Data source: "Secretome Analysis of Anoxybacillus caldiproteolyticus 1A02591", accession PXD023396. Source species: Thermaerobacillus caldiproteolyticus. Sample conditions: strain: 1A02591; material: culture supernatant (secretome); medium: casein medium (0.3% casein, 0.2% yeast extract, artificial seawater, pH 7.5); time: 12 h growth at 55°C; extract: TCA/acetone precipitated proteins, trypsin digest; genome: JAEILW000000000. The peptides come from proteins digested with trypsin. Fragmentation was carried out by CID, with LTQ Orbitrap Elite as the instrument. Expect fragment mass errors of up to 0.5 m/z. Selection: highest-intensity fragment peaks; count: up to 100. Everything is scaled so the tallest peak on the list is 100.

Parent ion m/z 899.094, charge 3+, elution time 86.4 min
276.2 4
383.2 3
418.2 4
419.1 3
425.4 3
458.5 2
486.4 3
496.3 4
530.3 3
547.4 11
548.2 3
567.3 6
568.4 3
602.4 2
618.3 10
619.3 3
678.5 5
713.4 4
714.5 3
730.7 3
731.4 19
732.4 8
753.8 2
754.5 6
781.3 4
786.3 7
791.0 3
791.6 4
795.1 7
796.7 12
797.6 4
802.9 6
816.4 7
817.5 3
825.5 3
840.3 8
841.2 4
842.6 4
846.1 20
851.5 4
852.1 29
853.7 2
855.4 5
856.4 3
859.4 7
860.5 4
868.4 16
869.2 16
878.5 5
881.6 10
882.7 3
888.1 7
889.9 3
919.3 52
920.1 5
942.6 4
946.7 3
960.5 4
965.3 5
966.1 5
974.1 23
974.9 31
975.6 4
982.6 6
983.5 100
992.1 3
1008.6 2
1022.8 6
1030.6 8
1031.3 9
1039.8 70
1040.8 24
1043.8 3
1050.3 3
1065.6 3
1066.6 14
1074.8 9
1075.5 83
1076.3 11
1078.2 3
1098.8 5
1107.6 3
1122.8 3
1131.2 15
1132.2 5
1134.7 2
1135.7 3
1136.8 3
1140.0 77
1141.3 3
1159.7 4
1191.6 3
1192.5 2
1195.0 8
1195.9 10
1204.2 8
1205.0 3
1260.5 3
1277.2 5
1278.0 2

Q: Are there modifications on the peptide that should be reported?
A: Yes: oxidation on M23.

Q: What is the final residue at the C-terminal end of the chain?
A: Lysine, i.e. K.

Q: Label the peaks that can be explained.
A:
418.2  b4
547.4  b5
548.2  b5 M+1
618.3  b6
619.3  b6 M+1
731.4  b7
732.4  b7 M+1
816.4  y7
817.5  y7 M+1
852.1  y22+++
859.4  b8
860.5  b8 M+1
868.4  y15++
919.3  y16++
960.5  b9
974.1  y17-H2O++
1039.8  y18++
1075.5  y19++
1107.6  b10
1140.0  y20++
1159.7  y10

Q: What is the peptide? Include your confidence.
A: AAFQEALQTFQEATTIEGQHEAM(+15.99)K (0.98)